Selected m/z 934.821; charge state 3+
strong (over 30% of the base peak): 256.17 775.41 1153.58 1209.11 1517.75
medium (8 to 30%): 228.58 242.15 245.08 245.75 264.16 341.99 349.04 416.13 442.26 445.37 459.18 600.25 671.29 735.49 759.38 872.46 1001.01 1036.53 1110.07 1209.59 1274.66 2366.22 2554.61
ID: IAALQSFAEQLIGADHYAKPEIFNR
Reliability: 90%
Not ruled out: none
PTMs: none; Molecular formula: C128H196N34O37; Intensity explained: 62%; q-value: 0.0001; Organism: Sparus aurata
Interpreted peaks: 256.17 is b3, 775.41 is y6, 1209.11 is y21-NH3++, 1517.75 is y13, 1153.58 is y20++, 242.15 is int. LQ, 1110.07 is y19++, 1274.66 is y10, 1001.01 is y17++, 1036.53 is y18++, 872.46 is y15++, 759.38 is y13++

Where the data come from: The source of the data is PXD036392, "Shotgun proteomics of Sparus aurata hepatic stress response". The biological material was derived from Sparus aurata. Recorded for this sample: material: liver; trial: overcrowding; time: 54 days. Peptides were produced with trypsin as the protease. Spectrometer: Q Exactive.